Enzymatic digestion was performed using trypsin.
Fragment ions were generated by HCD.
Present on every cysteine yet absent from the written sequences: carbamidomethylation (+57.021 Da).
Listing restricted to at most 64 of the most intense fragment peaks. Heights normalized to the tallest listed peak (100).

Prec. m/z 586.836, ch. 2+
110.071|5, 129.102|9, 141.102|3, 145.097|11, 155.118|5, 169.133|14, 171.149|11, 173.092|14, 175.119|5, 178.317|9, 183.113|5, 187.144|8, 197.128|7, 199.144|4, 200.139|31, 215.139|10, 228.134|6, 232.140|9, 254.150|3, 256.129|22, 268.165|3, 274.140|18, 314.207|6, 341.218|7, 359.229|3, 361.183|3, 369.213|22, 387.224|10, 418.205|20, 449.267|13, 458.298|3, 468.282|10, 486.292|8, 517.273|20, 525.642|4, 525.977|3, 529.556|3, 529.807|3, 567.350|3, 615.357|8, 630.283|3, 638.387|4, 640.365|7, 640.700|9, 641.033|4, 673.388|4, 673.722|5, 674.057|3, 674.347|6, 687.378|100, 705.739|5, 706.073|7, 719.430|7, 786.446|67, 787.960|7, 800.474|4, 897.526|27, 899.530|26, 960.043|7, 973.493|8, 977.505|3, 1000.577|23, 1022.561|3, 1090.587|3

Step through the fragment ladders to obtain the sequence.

Precursor m/z 586.836, charge 2+, neutral mass 1171.657 Da.

y series | from C-terminus | start H2O + H+ (19.018):
y1 175.119: +156.101 = R
y2 232.140: +57.021 = G
y3 361.183: +129.043 = E
y4 418.205: +57.022 = G
y5 517.273: +99.068 = V
y7 687.378: +170.105 = a mass that would fit A + V, or G + L/I
y8 786.446: +99.068 = V
y9 899.530: +113.084 = L/I
y10 1000.577: +101.047 = T
MH+ - last y ion: 172.09 = a mass that would fit A + T

b series, read from the N-terminus, beginning at a proton (1.007):
b2 173.092: +172.085 = a mass that would fit A + T
b3 274.140: +101.048 = T
b4 387.224: +113.084 = L/I
b5 486.292: +99.068 = V

That gives {172.085}TLV{170.105}VGEGR; these steps do not settle the rest. Read L as L or I.

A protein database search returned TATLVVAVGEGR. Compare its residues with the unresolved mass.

172.085: TA, 172.085 by calculation
170.105: VA, 170.106 by calculation
Its calculated mass is 1171.656 Da, and the precursor gives 1171.657.

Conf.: high
Explained peaks: a2 = 145.10, internal VV-CO = 171.15, b2 = 173.09, y1 = 175.12, internal TL-CO = 187.14, internal TL-H2O = 197.13, internal VV = 199.14, internal TL = 215.14, internal AVG = 228.13, y2 = 232.14, b3-H2O = 256.13, b3 = 274.14, internal TLV = 314.21, a4 = 359.23, y3 = 361.18, b4-H2O = 369.21, b4 = 387.22, y4 = 418.21, a5 = 458.30, b5-H2O = 468.28, b5 = 486.29, y5 = 517.27, b6-H2O = 567.35, b7-H2O = 638.39, y7 = 687.38, y8 = 786.45, y9 = 899.53, y10 = 1000.58